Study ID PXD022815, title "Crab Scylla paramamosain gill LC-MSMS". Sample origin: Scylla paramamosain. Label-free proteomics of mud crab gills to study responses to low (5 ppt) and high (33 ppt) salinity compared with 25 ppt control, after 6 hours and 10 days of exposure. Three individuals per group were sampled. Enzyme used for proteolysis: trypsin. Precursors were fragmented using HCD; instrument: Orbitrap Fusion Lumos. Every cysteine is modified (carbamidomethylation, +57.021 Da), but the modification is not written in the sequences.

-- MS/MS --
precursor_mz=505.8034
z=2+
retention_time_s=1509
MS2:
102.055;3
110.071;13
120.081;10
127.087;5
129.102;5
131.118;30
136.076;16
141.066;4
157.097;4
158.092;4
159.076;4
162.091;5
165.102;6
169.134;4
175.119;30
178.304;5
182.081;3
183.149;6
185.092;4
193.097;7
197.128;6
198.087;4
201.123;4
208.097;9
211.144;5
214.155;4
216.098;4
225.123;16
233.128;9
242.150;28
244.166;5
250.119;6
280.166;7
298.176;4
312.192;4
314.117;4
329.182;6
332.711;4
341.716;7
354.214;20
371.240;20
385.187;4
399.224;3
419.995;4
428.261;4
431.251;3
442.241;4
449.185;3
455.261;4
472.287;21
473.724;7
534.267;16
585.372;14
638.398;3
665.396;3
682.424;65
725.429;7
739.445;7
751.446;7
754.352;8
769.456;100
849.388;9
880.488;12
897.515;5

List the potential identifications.
LQSPLTPVR
Confidence: high, 99%

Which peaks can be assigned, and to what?
* 175.12 = y1
* 371.24 = y3
* 472.29 = y4
* 585.37 = y5
* 682.42 = y6
* 341.72 = y6^2
* 769.46 = y7
* 897.52 = y8
* 242.15 = b2
* 329.18 = b3
* 158.09 = y1-NH3
* 354.21 = y3-NH3
* 455.26 = y4-NH3
* 665.40 = y6-NH3
* 332.71 = y6-H2O^2
* 751.45 = y7-H2O
* 880.49 = y8-NH3
* 225.12 = b2-NH3
* 214.16 = a2
* 157.10 = internal-SP-CO
* 169.13 = internal-PV-CO
* 183.15 = internal-PL-CO
* 185.09 = internal-SP
* 197.13 = internal-PV
* 198.09 = internal-QS-H2O
* 211.14 = internal-PL
* 216.10 = internal-QS
* 280.17 = internal-SPL-H2O
* 298.18 = internal-SPL
* 312.19 = internal-PLT
* 399.22 = internal-SPLT

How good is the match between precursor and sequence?
The calculated m/z comes out at 505.8033, for an error of +0.2 ppm.

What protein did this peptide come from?
Clotting protein (A0A3G1VUM8), residues 463 to 471; the same sequence is also encoded elsewhere (other genes: 2).

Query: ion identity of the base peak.
At m/z 769.456: y7, corresponding to the last 7 residues (SPLTPVR), charge 1+.

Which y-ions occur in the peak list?
y1, y3, y4, y5, y6, y7 and y8.